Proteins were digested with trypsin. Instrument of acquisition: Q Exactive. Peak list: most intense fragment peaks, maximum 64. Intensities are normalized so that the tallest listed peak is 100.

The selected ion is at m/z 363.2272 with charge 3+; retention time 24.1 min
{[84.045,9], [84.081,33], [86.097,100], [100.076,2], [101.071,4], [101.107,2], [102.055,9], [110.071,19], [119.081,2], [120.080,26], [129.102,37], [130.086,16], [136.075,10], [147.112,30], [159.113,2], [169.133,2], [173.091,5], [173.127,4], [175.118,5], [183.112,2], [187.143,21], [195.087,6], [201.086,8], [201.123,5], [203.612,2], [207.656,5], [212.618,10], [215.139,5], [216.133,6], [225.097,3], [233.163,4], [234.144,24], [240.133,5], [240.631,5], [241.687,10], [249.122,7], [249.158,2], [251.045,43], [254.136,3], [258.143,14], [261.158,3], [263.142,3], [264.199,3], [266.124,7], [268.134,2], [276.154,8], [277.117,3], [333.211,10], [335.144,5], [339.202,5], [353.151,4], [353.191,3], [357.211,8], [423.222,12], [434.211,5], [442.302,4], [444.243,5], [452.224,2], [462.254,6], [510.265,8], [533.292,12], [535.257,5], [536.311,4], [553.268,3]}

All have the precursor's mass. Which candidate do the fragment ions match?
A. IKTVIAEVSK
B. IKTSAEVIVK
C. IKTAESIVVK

IKTVIAEVSK, labeled A. Number of matched b and y ions: 6 for A, 1 for B and 2 for C.

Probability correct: 0.98
Ions assigned:
147.112  y1
234.144  y2
333.211  y3
462.254  y4
533.292  y5
442.302  b4
129.102  y1-H2O
130.086  y1-NH3
216.133  y2-H2O
444.243  y4-H2O
258.143  y5-H2O²⁺
84.045  imm E-H2O
84.081  imm K-NH3
86.097  imm L/I
101.107  imm K
102.055  imm E
Probably mixed in: AGHSVTLFEK (3+, m/z 363.53): b3 266.124, y2 276.154, y3 423.222, b5 452.224, b6 553.268